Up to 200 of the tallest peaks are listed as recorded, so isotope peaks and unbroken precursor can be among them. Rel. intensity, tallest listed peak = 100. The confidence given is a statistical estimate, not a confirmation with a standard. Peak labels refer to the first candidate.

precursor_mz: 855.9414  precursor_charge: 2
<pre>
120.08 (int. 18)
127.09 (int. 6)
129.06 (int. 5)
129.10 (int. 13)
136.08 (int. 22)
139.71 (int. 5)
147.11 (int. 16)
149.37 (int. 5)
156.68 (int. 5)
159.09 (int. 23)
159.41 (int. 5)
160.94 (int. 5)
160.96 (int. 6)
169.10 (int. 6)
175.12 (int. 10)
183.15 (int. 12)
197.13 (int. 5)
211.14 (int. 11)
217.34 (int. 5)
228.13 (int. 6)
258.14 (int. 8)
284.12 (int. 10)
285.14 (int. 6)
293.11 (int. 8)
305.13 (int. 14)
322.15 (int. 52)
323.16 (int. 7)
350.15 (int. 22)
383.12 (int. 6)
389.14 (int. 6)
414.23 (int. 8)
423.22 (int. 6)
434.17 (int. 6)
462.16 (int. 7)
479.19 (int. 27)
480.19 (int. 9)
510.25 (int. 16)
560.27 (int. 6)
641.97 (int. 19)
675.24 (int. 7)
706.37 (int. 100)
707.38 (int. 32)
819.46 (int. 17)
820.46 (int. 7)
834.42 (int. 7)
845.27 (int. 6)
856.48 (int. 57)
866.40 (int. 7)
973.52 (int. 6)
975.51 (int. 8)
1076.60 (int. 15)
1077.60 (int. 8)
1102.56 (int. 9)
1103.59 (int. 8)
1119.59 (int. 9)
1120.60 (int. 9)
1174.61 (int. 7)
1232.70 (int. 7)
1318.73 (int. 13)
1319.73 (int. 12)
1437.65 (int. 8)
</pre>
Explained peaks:
y(1) +K	147.11
y(3) +FE	423.22
y(4) +S	510.25
y(6) +PV	706.37
y(7) +I	819.46
y(9) +EK[Carbamyl]	1119.59
y(10) +I	1232.70
b(2) +WY	350.15
b(3) +E	479.19
b(8)	1102.56
y(1)-H2O	129.10
y(2)-H2O	258.14
a(2)	322.15
internal IP-CO	183.15
internal PV	197.13
internal IP	211.14
internal YE	293.11
internal IEK[Carbamyl]	414.23
internal PVSFE	560.27
immonium F	120.08
immonium Y	136.08
immonium W	159.09
a(2) M+1	323.16
b(3) M+1	480.19
y(6) M+1	707.38
y(7) M+1	820.46
Top hit: WYEIEK[Carbamyl]IPVSFEK
Confidence: 0.85
Chemical formula: C82H119N17O23; Matched intensity: 60%; Bonds covered: 9 of 12; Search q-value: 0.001; Observed mass: 1709.868 Da

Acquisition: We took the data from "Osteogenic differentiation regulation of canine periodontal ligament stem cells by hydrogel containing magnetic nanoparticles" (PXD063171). In terms of species, the sample is from Canis lupus lupus. The sample: material: periodontal ligament stem cells. Enzyme: trypsin. The mass spectrometer used for acquisition was Q Exactive.